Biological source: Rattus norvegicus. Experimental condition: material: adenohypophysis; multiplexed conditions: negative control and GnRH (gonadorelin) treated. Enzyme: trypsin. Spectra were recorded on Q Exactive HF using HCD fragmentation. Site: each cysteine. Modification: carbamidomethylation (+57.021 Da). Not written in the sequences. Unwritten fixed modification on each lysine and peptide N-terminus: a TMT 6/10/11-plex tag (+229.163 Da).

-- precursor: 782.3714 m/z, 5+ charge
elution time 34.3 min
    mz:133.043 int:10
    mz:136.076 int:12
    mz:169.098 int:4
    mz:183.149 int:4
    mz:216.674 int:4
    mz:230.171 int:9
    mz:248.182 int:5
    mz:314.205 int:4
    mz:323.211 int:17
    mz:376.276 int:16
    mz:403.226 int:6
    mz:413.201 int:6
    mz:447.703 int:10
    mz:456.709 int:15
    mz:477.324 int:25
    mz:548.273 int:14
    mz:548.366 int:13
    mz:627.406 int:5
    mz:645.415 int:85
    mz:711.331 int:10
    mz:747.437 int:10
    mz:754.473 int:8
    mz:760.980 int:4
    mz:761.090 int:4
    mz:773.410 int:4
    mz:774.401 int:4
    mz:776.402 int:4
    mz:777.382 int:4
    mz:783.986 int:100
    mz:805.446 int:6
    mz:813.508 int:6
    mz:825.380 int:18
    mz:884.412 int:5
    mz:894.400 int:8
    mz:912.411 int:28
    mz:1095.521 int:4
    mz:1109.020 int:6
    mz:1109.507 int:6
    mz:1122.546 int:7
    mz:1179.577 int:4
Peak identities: 376.276 [y1 +K] | 477.324 [y2 +T] | 548.366 [y3 +A] | 645.415 [y4 +P] | 323.211 [y4^2] | 805.446 [y5 +C] | 403.226 [y5^2] | 548.273 [b3 +ASC] | 711.331 [b4 +Y] | 825.380 [b5 +N] | 912.411 [b6 +S] | 1122.546 [b8 +PL] | 1179.577 [b9 +G] | 1109.020 [b16^2] | 627.406 [y4-H2O] | 314.205 [y4-H2O^2] | 894.400 [b6-H2O] | 884.412 [a6] | 169.098 [int PA] | 413.201 [int PSLD] | 133.043 [imm(C(cam))] | 136.076 [imm(Y)] | 230.171 [cleaved tag]
Candidate sequences: {"ASCYNSPLGCCSDGKTPSLDSEGSNCPATK": "90%"}
Modified residues: only the fixed ones
Calculated mass: 3906.8101 Da
Precursor mass error: +2.7 ppm
Share of listed intensity explained: 62%
Bonds covered: 12 of 29
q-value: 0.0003
Organism: Rattus norvegicus
Residues the ladder does not order: A1-C3, P7-L8, C10-T16, P17-N25